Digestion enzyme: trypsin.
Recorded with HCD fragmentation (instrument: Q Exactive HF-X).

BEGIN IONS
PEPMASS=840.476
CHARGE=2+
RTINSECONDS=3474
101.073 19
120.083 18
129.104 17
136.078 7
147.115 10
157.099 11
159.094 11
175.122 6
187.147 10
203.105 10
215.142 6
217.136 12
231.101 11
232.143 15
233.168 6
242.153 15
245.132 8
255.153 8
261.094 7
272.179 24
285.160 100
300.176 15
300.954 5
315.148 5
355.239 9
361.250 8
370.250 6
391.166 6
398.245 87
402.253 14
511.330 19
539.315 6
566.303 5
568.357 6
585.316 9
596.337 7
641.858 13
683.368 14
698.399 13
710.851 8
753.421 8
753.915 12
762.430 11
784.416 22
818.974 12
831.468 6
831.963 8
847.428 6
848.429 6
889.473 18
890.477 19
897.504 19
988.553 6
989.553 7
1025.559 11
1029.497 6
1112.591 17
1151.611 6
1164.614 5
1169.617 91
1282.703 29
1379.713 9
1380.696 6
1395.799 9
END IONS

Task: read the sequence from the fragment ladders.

The precursor, m/z 840.476 with charge state 2+, has neutral mass 1678.937 Da.

y series | from C-terminus | start H2O + H+ (19.018):
y1 175.122: +156.104 = R
y2 232.143: +57.021 = G
y4 402.253: +170.110 = a gap consistent with A + V, or G + L/I
y5 539.315: +137.062 = H
y6 596.337: +57.022 = G
y7 683.368: +87.031 = S
y8 784.416: +101.048 = T
y9 897.504: +113.088 = L/I
y10 1025.559: +128.055 = Q
y11 1112.591: +87.032 = S
y12 1169.617: +57.026 = G
y13 1282.703: +113.086 = L/I
y14 1395.799: +113.096 = L/I
Remaining mass between the last y ion and MH+: 284.15 = a gap consistent with F + H, or Q + R

b series (read from the N-terminus; start 1.007, a proton):
b ion 157.099: +156.092 = a gap consistent with R, or G + V
b ion 285.160: +128.061 = Q
b ion 398.245: +113.085 = L/I
b ion 511.330: +113.085 = L/I
b ion 568.357: +57.027 = G

The steps fix [gap 156.092]QLLGSQLTSGH[gap 170.110]GR, where a mass stands for residues that they leave open. Each L may be isoleucine.

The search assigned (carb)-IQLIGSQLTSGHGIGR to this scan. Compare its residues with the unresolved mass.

156.092 = (carb)-I (calculated 156.090)
170.110 = GI (calculated 170.106)
Peptide mass: 1678.911 Da (calculated).

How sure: 90%
Fragment matches: 101.073: imm. Q; 129.104: a1; 157.099: b1; 175.122: y1; 187.147: internal LT-CO; 215.142: internal LT; 232.143: y2; 242.153: internal QL; 285.160: b2; 355.239: internal QLI; 370.250: a3; 398.245: b3; 402.253: y4; 511.330: b4; 539.315: y5; 568.357: b5; 585.316: y12++; 596.337: y6; 641.858: y13++; 683.368: y7; 698.399: y14++; 753.421: b15++; 753.915: y15-NH3++; 762.430: y15++; 784.416: y8; 831.468: prec-H2O++; 831.963: prec-NH3++; 897.504: y9; 1025.559: y10; 1112.591: y11; 1151.611: y12-H2O; 1169.617: y12; 1282.703: y13; 1395.799: y14